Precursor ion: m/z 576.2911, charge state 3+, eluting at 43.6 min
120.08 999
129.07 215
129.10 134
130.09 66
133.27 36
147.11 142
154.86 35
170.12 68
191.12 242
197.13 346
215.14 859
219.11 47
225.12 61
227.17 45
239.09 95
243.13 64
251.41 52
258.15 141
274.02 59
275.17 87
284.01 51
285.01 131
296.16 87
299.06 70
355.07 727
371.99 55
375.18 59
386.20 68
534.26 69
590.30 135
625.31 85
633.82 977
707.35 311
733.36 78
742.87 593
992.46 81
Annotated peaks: {"147.11": "y1", "275.17": "y2", "534.26": "y4", "590.30": "y9²⁺", "633.82": "y10²⁺", "707.35": "y11²⁺", "742.87": "y12²⁺", "243.13": "b2", "129.10": "y1-H2O", "130.09": "y1-NH3", "258.15": "y2-NH3", "386.20": "y3-NH3", "625.31": "y10-NH3²⁺", "225.12": "b2-H2O", "296.16": "b3-H2O", "215.14": "a2", "191.12": "internal AF-CO", "219.11": "internal AF", "120.08": "imm. F"}
Peptide: EIAFSIRDNFMQQK, probability 99%
Molecular formula: C76H119N21O23S
Precursor error: +0.4 ppm
Share of listed intensity explained: 70%
Bonds covered: 7 of 13
Protein's organism: Homo sapiens
Precursor neutral mass: 1725.851 Da
Order not shown by the fragments: E1-I2, I6-F10, M11-Q12

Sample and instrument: Organism(s): Homo sapiens. The proteins had been digested by trypsin. How were the ions fragmented? By HCD.